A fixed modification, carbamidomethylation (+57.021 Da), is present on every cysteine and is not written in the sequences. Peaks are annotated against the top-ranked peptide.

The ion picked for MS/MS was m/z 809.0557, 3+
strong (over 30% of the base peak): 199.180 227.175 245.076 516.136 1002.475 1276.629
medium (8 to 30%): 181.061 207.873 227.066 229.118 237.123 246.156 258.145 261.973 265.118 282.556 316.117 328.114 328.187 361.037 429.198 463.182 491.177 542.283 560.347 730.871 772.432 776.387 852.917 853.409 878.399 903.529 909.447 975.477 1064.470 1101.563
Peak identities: 560.35 (y5), 903.53 (y8 +TLE), 1276.63 (y11 +DEE), 730.87 (y13++ +AI), 852.92 (y15++ +DE), 909.45 (y16++ +I), 245.08 (b2 +ED), 227.07 (b2-H2O), 328.11 (b3-H2O), 491.18 (b4-H2O), 316.12 (int DEA), 328.19 (int VID), 429.20 (int IDEA)
Shortlist:
#1 EDTYVIDEAIDEETLEGEKVK | probable, 90%
Mods: none | Chemical formula: C104H165N23O43 | Monoisotopic mass: 2424.1432 Da | Explained intensity: 29% | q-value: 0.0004 | Precursor neutral mass: 2424.145 Da

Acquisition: The sample under study is from Trichoplax sp. H2. FASP digestion of pooled Trichoplax (10 or 30 animals), 0.8-3 ug peptide, nanoLC 75 cm C18 column with 460 min gradient, Q Exactive Plus. The sample: material: whole animals. Digest: trypsin. Fragmented by HCD.